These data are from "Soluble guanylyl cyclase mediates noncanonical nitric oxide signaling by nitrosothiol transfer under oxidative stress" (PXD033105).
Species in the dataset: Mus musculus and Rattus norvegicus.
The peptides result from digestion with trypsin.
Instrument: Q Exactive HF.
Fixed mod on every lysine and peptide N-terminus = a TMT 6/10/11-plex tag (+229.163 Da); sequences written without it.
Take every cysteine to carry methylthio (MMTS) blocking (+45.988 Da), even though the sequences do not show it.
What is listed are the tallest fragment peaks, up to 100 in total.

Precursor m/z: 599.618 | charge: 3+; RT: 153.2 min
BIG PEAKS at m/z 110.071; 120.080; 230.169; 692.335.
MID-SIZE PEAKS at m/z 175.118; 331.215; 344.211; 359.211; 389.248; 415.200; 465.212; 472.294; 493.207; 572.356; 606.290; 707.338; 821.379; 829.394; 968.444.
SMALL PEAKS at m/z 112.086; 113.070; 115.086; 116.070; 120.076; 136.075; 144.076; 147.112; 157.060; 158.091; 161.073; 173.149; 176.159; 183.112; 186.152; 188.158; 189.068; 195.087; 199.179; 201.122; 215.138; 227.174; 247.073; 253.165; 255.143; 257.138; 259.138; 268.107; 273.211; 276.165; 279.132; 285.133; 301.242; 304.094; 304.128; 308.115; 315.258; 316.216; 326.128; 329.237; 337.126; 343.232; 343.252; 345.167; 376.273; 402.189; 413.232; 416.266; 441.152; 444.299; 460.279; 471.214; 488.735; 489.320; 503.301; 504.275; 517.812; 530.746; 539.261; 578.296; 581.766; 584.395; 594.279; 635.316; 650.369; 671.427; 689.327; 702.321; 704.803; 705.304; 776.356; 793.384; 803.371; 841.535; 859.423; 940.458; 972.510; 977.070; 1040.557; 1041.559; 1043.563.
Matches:
#1 NCLTNFHGMDLTR, probability 99%
Mods: only the fixed ones
Elemental formula: C72[13C]4H122N21[15N]O22S3
Monoisotopic mass: 1795.8371 Da
Share of listed intensity explained: 70%
Bonds covered: 12 of 12
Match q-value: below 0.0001
Explained peaks:
175.12 y1
276.17 y2
389.25 y3
504.28 y4
635.32 y5
692.34 y6
829.39 y7
415.20 y7^2+
488.74 y8^2+
344.21 b1
493.21 b2
606.29 b3
707.34 b4
821.38 b5
968.44 b6
581.77 b8^2+
704.80 b10^2+
158.09 y1-NH3
259.14 y2-NH3
689.33 b4-H2O
803.37 b5-H2O
316.22 a1
465.21 a2
578.30 a3
793.38 a5
940.46 a6
161.07 GM-CO internal
189.07 GM internal
195.09 HG internal
215.14 LT internal
247.07 MD internal
257.14 FH-CO internal
285.13 FH internal
304.09 GMD internal
326.13 HGM internal
441.15 HGMD internal
110.07 imm H
112.09 imm R-NH3
120.08 imm F
230.17 tag ion
705.30 b10^2+ isotope